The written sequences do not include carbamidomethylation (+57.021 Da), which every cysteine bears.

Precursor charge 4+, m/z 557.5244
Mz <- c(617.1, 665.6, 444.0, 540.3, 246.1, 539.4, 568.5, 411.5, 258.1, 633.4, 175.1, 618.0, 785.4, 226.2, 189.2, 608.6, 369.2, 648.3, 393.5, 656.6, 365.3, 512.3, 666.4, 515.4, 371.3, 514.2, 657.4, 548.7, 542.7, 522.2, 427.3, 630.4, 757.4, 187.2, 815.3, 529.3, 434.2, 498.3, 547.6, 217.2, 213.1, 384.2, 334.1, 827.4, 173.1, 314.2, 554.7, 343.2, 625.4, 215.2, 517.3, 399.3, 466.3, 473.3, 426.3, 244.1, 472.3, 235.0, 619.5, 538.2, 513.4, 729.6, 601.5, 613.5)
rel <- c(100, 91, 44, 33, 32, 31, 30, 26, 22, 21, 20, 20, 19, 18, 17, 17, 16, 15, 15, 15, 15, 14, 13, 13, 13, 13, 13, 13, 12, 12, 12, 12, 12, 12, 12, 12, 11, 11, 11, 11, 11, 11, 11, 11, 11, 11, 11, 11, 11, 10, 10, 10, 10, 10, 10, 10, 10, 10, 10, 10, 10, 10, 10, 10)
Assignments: 175.1 = y1 +R, 515.4 = y4 +ALR, 630.4 = y5 +D, 729.6 = y6 +V, 568.5 = y10^2+, 617.1 = y11^2+ +P, 665.6 = y12^2+ +P, 434.2 = b3 +CLC, 648.3 = b5 +VD, 785.4 = b6 +H, 426.3 = y3-H2O, 246.1 = a2, 498.3 = b8^2+ or y4-NH3
Proposed peptides:
#1 CLCVDHLPPGFSDVDALRR (secure)
Calculated monoisotopic mass: 2226.0674 Da | Error: +0.5 ppm | Intensity explained: 34% | Backbone bonds with an ion: 10 of 18 | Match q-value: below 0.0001 | Source protein: Ribonucleoprotein PTB-binding 1 (Raver1, Q9CW46) | Position in protein: 222-240 | Measured neutral mass: 2226.068 Da | Residues whose order the peaks leave open: C1-C3, V4-D5, G10-D13, A16-R18

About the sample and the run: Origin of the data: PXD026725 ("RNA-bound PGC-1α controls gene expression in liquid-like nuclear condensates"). The sample material stems from Mus musculus. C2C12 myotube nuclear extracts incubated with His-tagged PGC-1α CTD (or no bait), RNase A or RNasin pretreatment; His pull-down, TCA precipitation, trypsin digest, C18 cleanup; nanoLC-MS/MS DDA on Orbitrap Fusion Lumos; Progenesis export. Enzyme: trypsin. Fragment masses are of low resolution, good to about 0.5 m/z.